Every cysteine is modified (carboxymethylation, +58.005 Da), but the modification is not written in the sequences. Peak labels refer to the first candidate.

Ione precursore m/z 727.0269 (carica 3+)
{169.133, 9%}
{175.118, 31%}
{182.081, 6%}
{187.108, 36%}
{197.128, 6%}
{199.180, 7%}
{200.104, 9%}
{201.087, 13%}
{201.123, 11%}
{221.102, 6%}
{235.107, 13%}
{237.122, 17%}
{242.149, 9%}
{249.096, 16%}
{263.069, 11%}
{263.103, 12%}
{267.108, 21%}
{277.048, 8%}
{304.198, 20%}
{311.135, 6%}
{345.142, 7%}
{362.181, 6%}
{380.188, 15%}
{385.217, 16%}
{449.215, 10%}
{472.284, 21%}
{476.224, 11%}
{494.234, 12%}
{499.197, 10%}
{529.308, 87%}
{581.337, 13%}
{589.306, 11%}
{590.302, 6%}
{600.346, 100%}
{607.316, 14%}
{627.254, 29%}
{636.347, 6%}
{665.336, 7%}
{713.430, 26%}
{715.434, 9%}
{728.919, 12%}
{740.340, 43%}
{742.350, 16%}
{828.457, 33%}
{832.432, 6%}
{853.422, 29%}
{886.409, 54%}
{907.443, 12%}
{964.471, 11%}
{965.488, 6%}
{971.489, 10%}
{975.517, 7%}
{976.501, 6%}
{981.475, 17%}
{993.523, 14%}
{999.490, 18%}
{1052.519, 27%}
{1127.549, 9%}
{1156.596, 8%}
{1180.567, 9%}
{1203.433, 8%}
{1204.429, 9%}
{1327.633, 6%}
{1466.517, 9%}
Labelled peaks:
| m/z | ion |
|---|---|
| 175.118 | y1 +R |
| 499.197 | y3 +CY |
| 627.254 | y4 +Q |
| 740.340 | y5 +L |
| 853.422 | y6 +I |
| 981.475 | y7 +Q |
| 1052.519 | y8 +A |
| 1180.567 | y9 +Q |
| 385.217 | b3 +RVE |
| 581.337 | b5 +PV |
| 742.350 | b6 +C |
| 886.409 | b8 +SG |
| 999.490 | b9 +L |
| 1127.549 | b10 +Q |
| 832.432 | b15-NH3 2+ |
| 971.489 | a9 |
Interpretation: RVEPVCSGLQAQILQCYR [0.99]
Chemical formula: C92H151N27O30S2
Mass error: +1.2 ppm
Matched intensity: 32%
Bond coverage: 12 of 17
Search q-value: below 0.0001
Observed mass: 2178.059 Da
Likely co-fragmented peptide: EHINLGCDM[Oxidation]DFDIAGPSIR [z=3] - b2 267.108, y4 472.284, b4 494.234, y5 529.308, y6 600.346, b5 607.316, y7 713.430, y8 828.457, y9 975.517

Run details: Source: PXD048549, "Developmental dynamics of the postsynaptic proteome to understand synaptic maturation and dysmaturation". Species listed for the study: Callithrix jacchus and Mus musculus. Sample details: health: normal; time: adult; extract: postsynaptic density fraction. Digestion protease: trypsin. The mass spectrometer used was Q Exactive HF-X, with HCD as the fragmentation method.